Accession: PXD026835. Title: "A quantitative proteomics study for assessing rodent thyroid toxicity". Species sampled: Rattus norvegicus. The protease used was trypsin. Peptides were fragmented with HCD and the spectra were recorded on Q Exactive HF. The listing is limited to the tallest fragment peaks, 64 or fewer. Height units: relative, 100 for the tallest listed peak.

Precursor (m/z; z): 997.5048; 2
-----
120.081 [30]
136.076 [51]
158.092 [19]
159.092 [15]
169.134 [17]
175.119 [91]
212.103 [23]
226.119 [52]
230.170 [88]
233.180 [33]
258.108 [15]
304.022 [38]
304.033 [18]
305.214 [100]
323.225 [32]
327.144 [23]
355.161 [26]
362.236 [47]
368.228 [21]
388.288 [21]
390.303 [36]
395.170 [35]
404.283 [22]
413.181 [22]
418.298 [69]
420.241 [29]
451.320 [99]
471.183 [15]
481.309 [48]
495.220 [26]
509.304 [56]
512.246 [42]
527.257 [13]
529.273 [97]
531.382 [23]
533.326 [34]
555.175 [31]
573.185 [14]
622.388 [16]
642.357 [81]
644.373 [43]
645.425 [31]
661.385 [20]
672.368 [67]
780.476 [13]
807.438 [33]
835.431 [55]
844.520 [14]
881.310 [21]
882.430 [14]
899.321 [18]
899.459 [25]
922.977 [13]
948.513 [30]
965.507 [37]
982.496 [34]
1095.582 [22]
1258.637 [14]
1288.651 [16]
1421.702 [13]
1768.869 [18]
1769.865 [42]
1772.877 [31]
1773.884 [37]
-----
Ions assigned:
y1 +R: 175.119
y4 +PQE: 529.273
y5 +L: 642.357
y7 +QE: 899.459
b1 +[+304.2071]-G: 362.236
b2 +F: 509.304
b3 +Y: 672.368
b4 +Y: 835.431
b5 +L: 948.513
y1-NH3: 158.092
y4-NH3: 512.246
y7-NH3: 882.430
y8-CH4SO: 982.496
y9-CH4SO: 1095.582
y10-CH4SO: 1258.637
y11-CH4SO: 1421.702
b8-CH4SO: 1288.651
a2: 481.309
a3: 644.373
a4: 807.438
precursor-CH4SO++: 965.507
int PQE: 355.161
immonium F: 120.081
immonium Y: 136.076
cleaved tag: 305.214
Interpretation: [+304.2071]-GFYYLM[+15.9949]QELPQER (99%)
Modifications: a TMTpro tag on the N-terminus and oxidation on M6 | Elemental formula: C85[13C]7H137N19[15N]2O26S | Mass error: +0.5 ppm | Matched intensity: 49% | Bonds covered: 9 of 12 | Taxon: Rattus norvegicus